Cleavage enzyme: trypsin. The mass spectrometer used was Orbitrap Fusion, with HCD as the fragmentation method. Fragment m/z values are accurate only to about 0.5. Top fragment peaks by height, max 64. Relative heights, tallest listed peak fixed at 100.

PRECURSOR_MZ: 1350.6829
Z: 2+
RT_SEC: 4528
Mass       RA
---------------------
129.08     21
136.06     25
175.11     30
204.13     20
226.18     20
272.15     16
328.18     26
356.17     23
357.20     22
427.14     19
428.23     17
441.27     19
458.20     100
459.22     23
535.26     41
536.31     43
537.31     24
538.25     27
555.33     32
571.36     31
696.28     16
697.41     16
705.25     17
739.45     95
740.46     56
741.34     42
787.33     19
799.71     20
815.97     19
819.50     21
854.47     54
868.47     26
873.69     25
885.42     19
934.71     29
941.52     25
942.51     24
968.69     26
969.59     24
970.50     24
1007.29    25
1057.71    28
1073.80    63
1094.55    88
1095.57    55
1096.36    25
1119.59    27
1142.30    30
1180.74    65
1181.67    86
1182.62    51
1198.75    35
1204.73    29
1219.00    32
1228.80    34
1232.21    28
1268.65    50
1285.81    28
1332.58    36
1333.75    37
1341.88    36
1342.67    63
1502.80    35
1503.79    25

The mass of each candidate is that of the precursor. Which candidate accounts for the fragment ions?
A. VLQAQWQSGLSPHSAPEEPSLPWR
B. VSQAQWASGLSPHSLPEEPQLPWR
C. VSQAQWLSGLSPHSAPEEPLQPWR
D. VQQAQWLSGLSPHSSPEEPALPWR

Choice D (VQQAQWLSGLSPHSSPEEPALPWR). b and y ions matched in the spectrum: 10 for A, 4 for B, 7 for C and 17 for D.

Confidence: very high, 99%
Marked peaks:
175.11  y1
328.18  a3
356.17  b3
427.14  b4
441.27  y3-NH3
458.20  y3
459.22  y3 isotope
538.25  b5-NH3
555.33  b5
571.36  y4
739.45  y6
740.46  y6 isotope
854.47  b7
868.47  y7
941.52  b8
970.50  a9
1073.80  y19 2+
1094.55  y9
1095.57  y9 isotope
1181.67  y10
1182.62  y10 isotope
1198.75  b11
1268.65  y11
1341.88  prec-H2O 2+
1502.80  y13
1503.79  y13 isotope